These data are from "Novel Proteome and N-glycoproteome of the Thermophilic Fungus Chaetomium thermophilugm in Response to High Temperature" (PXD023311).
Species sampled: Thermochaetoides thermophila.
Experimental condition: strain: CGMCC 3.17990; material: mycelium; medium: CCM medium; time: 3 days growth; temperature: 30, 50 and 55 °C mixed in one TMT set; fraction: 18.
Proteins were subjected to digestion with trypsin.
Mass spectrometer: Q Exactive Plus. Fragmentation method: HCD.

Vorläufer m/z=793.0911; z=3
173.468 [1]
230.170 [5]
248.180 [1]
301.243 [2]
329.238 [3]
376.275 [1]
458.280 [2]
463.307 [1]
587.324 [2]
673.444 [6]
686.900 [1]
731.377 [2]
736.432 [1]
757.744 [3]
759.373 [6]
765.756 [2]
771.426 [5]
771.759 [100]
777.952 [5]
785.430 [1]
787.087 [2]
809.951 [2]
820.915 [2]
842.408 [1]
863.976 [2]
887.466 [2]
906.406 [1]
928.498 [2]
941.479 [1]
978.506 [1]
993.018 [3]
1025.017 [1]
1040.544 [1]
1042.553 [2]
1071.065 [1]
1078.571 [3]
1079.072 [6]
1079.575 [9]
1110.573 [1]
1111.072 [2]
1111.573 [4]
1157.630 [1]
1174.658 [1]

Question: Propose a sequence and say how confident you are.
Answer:
* (tmt)-VEEGDM(ox)VVVGQC(cam)RPLSK(tmt) | near certain

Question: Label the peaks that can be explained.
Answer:
mz,ion
376.28,y1
463.31,y2
673.44,y4
1174.66,y8
686.90,y10++
736.43,y11++
809.95,y12++
1025.02,y16++
329.24,b1
458.28,b2
587.32,b3
759.37,b5
906.41,b6
1157.63,y8-NH3
777.95,y12-CH4SO++
887.47,y14-NH3++
993.02,y16-CH4SO++
842.41,b6-CH4SO
941.48,b7-CH4SO
1040.54,b8-CH4SO
301.24,a1
731.38,a5
771.76,prec-CH4SO+++
787.09,prec-H2O+++
230.17,intact tag

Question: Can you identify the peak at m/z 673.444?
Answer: The ion y4 gives the peak at m/z 673.444; it corresponds to the last 4 residues (PLSK), charge 1+.

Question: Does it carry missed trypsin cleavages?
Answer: Count: 0.

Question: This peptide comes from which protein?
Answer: 40S ribosomal protein S11-like protein (CTHT_0060290, G0SF00, Chaetomium thermophilum), residues 122 to 138.